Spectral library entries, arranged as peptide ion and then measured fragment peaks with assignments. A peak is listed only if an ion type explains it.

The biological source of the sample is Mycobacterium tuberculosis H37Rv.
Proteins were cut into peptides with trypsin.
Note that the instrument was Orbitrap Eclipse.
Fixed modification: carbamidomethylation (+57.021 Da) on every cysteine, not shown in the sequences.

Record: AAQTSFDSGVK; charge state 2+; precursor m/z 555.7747
115.086=30 a2
120.081=12 imm(F)
129.102=16 y1-H2O
130.086=12 y1-NH3
143.081=25 b2
147.113=17 y1
200.104=15 internal AQ
246.181=9 y2
271.139=6 b3
303.204=16 y3
390.237=47 y4
475.733=56 y9-H2O^2
505.263=45 y5
511.245=8 y10-H2O^2
652.331=29 y6
739.363=73 y7
822.403=13 y8-H2O
840.413=100 y8
951.443=34 y9-NH3
968.471=15 y9
P(correct): 0.99

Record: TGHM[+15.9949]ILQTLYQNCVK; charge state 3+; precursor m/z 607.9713
110.071=15 imm(H)
129.102=18 y1-H2O
136.075=45 imm(Y)
440.722=25 b8-H2O^2
441.218=14 b8-NH3^2
443.172=20 b4
520.255=30 y4
556.257=28 b5
631.289=24 y5-NH3
648.315=29 y5
669.341=41 b6
797.409=17 b7
811.378=100 y6
880.436=25 b8-H2O
924.465=26 y7
1025.506=27 y8
P(correct): 0.99

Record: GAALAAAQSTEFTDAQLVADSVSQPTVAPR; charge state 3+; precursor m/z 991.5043
175.119=11 y1
187.070=5 internal DA
200.103=14 b3
226.118=5 internal QP
271.141=10 internal AAQ
272.172=28 y2
285.192=7 a4
313.188=8 b4
315.130=5 internal DAQ
326.182=6 y3-NH3
327.165=4 internal QPT
342.176=9 internal AAAQ
343.210=50 y3
356.229=9 a5
384.225=20 b5
427.266=8 a6
442.278=7 y4
455.261=26 b6
498.307=5 a7
526.298=20 b7
640.379=100 y6
654.361=13 b8
741.392=8 b9
768.434=22 y7
838.451=5 y8-NH3
855.470=71 y8
953.469=4 b11-H2O
954.530=16 y9
1041.569=23 y10
1118.548=7 b12
1156.596=30 y11
1157.595=31 y11+i
1227.633=47 y12
1326.703=24 y13
P(correct): 0.99

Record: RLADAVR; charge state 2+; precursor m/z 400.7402
157.108=7 y1-H2O
158.092=15 y1-NH3
175.119=100 y1
345.226=8 y3
392.228=6 parent-NH3^2
456.259=12 b4
527.291=11 b5
531.291=7 y5
P(correct): 0.90

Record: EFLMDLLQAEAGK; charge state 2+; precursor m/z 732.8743
120.081=27 imm(F)
129.102=8 y1-H2O
130.086=5 y1-NH3
147.113=6 y1
201.124=6 internal DL-CO
204.134=20 y2
217.137=14 internal LM-CO
229.120=5 internal DL
233.166=6 internal FL-CO
242.151=4 internal LQ
245.131=4 internal LM
247.075=8 internal MD
249.124=100 a2
259.108=24 b2-H2O
261.162=5 internal FL
275.172=31 y3
277.119=68 b2
329.147=7 internal QAE
342.205=5 internal DLL
360.159=34 internal LMD
372.192=38 b3-H2O
386.202=8 y4-H2O
390.203=24 b3
400.185=4 internal QAEA
404.215=22 y4
442.233=4 internal LQAE
473.243=9 internal LMDL
475.252=43 y5
503.233=9 b4-H2O
585.300=10 y6-H2O
586.289=18 y6-NH3
603.311=43 y6
618.262=17 b5-H2O
636.266=5 b5
716.395=62 y7
749.352=6 b6
829.480=42 y8
927.484=4 y9-NH3
944.504=100 y9
1075.545=91 y10
1188.627=36 y11
P(correct): 0.99